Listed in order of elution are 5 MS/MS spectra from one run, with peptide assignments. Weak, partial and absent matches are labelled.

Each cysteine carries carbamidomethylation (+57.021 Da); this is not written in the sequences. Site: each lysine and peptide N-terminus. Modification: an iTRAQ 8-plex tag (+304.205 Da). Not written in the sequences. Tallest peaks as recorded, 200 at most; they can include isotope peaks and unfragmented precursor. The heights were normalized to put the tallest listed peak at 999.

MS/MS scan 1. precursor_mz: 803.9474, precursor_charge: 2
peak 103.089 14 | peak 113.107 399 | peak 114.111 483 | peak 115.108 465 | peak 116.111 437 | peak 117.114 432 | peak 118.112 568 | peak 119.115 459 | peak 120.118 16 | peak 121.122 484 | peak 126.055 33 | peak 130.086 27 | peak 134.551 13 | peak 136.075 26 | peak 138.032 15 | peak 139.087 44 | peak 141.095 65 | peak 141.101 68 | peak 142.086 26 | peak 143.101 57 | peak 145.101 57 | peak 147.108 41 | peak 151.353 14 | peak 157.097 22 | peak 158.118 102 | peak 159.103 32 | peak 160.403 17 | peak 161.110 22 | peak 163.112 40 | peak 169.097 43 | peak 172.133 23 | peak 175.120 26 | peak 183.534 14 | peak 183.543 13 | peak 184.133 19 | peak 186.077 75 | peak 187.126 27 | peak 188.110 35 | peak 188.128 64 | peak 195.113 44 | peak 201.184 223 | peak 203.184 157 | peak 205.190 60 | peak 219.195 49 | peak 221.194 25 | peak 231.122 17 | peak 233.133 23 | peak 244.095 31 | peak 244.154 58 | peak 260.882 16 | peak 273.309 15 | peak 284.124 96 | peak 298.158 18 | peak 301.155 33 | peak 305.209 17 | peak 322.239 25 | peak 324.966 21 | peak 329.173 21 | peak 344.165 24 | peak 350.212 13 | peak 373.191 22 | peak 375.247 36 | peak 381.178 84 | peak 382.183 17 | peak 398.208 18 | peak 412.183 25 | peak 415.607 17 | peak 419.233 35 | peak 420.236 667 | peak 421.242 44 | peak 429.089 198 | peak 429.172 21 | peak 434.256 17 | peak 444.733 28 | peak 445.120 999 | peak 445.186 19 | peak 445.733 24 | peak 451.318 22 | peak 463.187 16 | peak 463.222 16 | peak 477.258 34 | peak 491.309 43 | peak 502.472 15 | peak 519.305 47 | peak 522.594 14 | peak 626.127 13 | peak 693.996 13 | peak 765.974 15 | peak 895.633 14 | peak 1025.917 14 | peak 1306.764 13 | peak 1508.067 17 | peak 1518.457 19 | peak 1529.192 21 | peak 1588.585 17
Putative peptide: none found

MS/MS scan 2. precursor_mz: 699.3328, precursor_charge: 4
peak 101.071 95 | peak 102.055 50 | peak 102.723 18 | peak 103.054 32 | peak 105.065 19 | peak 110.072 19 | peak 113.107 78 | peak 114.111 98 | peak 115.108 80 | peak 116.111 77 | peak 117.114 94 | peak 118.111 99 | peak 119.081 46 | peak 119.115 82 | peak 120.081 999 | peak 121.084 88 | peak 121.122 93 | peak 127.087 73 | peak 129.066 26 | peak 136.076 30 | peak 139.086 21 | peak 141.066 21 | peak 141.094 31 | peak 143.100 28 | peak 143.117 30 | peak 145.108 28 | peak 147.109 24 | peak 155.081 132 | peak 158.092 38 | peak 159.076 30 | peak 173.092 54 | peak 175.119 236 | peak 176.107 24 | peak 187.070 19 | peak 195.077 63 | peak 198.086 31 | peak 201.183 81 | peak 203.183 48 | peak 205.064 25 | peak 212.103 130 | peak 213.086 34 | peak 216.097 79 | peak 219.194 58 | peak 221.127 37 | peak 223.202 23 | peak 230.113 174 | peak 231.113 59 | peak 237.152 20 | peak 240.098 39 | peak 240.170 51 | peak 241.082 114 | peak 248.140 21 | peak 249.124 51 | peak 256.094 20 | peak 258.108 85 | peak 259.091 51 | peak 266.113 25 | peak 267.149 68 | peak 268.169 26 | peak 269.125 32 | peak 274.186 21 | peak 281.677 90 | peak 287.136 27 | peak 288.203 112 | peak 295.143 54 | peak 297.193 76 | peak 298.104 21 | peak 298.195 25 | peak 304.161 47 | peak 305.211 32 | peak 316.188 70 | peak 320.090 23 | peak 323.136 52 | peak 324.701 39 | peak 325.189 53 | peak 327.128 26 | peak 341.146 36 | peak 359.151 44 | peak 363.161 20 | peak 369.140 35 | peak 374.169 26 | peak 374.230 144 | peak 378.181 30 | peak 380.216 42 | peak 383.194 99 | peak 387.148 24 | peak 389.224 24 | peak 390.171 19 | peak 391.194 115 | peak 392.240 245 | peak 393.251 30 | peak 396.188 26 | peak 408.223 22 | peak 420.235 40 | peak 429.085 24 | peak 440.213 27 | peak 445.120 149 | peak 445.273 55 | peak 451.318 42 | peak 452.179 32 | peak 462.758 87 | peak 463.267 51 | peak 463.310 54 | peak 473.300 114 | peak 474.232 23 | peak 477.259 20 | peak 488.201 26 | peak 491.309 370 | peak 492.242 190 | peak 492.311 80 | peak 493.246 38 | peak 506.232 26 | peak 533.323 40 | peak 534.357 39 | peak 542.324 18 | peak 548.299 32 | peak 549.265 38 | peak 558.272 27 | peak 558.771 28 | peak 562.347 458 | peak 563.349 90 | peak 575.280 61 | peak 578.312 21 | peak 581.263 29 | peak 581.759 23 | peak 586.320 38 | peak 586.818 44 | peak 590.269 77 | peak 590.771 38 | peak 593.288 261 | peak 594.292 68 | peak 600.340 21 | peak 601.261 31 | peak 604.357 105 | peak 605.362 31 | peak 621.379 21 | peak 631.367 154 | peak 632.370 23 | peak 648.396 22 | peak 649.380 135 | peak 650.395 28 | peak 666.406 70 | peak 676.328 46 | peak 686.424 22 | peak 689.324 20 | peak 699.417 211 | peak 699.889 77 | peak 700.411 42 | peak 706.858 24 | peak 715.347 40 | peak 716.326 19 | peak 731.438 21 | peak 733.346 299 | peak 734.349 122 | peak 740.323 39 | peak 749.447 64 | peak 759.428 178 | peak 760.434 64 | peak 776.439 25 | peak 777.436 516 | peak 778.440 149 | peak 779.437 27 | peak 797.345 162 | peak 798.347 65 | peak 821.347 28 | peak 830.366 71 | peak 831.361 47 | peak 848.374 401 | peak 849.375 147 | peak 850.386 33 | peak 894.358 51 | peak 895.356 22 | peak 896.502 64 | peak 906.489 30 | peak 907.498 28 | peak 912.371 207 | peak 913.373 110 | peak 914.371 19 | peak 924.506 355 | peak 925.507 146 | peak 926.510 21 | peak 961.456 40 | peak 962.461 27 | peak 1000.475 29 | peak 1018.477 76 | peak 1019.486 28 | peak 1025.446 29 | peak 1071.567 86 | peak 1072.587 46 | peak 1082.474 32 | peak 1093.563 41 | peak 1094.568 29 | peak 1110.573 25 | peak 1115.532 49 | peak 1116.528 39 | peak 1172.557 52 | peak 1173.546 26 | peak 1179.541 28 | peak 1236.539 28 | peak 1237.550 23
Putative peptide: SVASQFFTQEEGPGIDGM(+15.99)TTSER (secure, 99%)
Peak assignments:
777.436 b5
562.347 b3
848.374 y8-64
491.309 b2
924.506 b6
733.346 y7-64
593.288 y5
392.240 b1
175.119 y1
912.371 y8
492.242 y4
759.428 b5-18
230.113 int(TQ)
797.345 y7
631.367 b4-18
778.440 b5 13C
849.375 y8-64 13C
925.507 b6 13C
649.380 b4
155.081 int(GP)
212.103 int(GPG)
734.349 y7-64 13C
391.194 y3
241.082 int(EE-18)
473.300 b2-18
913.373 y8 13C
383.194 int(PGID)
118.111 reporter ion
114.111 reporter ion
101.071 Q immonium
117.114 reporter ion
121.122 reporter ion
563.349 b3 13C
1071.567 b7
258.108 int(QE)
119.115 reporter ion
492.311 b2 13C
115.108 reporter ion
216.097 int(SQ)
113.107 reporter ion
590.269 y11^2
116.111 reporter ion
1018.477 y10-64
127.087 int(GP-28)
594.292 y5 13C
267.149 int(FF-28)
798.347 y7 13C
749.447 a5
760.434 b5-18 13C
896.502 a6
575.280 y5-18
231.113 int(FT-18)
295.143 int(FF)
325.189 int(GPGI)
1172.557 y12-64
259.091 int(EE)
249.124 int(FT)
894.358 y8-18
102.055 E immonium
1115.532 y11-64
304.161 y2
676.328 y6-64
1072.587 b7 13C
359.151 int(TQE)
961.456 y9-64
534.357 a3
1116.528 y11-64 13C
740.323 y6
240.098 int(QE-18)
158.092 y1-17
590.771 y11^2 13C
493.246 y4 13C
221.127 int(FT-28)
341.146 int(EGPG)
369.140 int(QEE-18)
850.386 y8-64 13C2
305.211 whole tag
1082.474 y10
198.086 int(SQ-18)
906.489 b6-18
378.181 int(FFT-18)
159.076 int(AS)
1025.446 y9
581.263 y11-18^2
1236.539 y12
1179.541 y11
1019.486 y10-64 13C
558.771 y11-64^2 13C
907.498 b6-18 13C
962.461 y9-64 13C
558.272 y11-64^2
440.213 int(PGIDG)
779.437 b5 13C2
287.136 y2-17
1173.546 y12-64 13C
374.169 y3-17
396.188 int(FFT)
268.169 int(PGI)
488.201 int(TQEE)
205.064 int(GM(+15.99))
387.148 int(QEE)
632.370 b4-18 13C
474.232 y4-18
320.090 int(DGM(+15.99))
1237.550 y12 13C
581.759 y11-18^2 13C
895.356 y8-18 13C
926.510 b6 13C2
141.066 int(AS-18)
621.379 a4
363.161 int(SQF)
187.070 int(EG)
914.371 y8 13C2
390.171 y7-18^2

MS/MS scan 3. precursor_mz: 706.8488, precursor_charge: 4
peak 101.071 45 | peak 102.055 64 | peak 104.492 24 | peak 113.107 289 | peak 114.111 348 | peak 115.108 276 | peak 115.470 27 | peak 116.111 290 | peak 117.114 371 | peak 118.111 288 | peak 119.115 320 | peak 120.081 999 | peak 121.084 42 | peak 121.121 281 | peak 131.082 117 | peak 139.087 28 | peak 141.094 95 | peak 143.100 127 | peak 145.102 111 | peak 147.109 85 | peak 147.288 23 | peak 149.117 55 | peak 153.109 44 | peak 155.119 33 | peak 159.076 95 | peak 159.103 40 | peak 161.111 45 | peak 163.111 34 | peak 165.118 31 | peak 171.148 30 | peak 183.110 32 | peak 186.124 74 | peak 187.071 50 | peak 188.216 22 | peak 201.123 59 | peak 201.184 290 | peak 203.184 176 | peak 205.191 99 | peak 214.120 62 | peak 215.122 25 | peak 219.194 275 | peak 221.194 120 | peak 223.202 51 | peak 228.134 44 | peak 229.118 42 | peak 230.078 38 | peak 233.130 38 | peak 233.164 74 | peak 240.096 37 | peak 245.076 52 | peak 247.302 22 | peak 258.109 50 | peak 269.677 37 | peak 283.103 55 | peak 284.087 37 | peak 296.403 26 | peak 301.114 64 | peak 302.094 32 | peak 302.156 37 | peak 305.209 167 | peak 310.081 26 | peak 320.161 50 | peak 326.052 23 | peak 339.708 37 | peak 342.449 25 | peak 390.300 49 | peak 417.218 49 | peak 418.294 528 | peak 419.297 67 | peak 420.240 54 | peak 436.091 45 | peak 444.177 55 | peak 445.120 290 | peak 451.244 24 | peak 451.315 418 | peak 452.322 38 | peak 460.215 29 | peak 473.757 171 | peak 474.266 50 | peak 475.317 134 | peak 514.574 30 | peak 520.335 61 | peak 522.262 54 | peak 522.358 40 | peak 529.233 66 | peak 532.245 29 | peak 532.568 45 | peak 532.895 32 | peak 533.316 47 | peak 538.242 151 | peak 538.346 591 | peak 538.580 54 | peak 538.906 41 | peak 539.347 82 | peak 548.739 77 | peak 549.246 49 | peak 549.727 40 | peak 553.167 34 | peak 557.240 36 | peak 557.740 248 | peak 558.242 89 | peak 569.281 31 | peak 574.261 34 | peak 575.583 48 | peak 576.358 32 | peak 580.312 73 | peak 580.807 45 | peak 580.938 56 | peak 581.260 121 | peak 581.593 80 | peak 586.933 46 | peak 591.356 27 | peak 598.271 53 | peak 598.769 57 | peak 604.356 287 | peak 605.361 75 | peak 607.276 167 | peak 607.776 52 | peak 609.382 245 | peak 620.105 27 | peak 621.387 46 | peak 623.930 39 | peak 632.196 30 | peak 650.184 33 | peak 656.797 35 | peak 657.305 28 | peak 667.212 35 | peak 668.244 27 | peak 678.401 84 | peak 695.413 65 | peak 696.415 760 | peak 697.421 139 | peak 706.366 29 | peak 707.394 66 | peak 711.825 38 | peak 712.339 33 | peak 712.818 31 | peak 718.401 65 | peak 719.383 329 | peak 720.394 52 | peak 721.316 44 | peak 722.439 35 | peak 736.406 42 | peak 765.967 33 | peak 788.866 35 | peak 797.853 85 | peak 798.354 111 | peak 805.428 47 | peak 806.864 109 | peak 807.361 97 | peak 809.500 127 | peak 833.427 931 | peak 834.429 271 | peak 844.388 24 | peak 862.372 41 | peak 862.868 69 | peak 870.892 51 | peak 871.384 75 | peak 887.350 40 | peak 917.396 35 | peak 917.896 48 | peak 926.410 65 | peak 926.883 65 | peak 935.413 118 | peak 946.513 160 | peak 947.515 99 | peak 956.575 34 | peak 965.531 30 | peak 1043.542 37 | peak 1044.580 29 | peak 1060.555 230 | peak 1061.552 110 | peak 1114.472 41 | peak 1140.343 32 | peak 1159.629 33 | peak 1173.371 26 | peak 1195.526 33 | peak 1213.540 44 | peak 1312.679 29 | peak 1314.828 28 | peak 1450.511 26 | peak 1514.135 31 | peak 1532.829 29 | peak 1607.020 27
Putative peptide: unassigned

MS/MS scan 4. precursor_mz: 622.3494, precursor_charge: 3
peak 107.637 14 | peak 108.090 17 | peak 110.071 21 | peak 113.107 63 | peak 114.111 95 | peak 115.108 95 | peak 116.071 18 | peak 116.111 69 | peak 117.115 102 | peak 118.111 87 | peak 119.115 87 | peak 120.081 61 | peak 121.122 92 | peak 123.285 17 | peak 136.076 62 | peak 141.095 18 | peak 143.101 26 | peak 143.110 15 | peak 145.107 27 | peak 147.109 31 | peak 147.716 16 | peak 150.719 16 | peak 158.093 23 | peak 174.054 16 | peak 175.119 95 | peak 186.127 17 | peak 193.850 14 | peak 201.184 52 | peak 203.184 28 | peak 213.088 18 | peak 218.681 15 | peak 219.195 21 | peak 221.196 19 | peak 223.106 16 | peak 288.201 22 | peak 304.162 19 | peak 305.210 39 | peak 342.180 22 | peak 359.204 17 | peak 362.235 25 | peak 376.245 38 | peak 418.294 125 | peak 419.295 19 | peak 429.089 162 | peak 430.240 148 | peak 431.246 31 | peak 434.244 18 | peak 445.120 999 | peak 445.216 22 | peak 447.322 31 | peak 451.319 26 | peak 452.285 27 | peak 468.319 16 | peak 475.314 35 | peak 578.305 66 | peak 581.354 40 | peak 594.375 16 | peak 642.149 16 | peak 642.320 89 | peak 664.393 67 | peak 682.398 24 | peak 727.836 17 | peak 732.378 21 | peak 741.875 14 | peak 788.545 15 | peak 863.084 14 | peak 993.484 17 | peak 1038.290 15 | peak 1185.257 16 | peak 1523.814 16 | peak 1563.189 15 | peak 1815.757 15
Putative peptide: unidentified

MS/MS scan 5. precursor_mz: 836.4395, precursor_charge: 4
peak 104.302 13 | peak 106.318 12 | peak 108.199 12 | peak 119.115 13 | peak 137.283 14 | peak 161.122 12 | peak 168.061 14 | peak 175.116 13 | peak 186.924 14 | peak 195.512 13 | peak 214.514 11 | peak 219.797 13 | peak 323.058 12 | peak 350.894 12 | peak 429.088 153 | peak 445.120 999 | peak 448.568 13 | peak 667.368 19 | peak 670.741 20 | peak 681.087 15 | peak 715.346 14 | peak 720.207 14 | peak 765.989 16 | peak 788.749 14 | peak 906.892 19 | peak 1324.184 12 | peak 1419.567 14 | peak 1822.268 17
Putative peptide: no peptide assigned

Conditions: Sampled organism(s): Rattus rattus. Sample conditions: material: INS-1E insulinoma cells; strain: INS-1E. Enzyme used for proteolysis: trypsin. Data were collected with HCD fragmentation on LTQ Orbitrap Velos.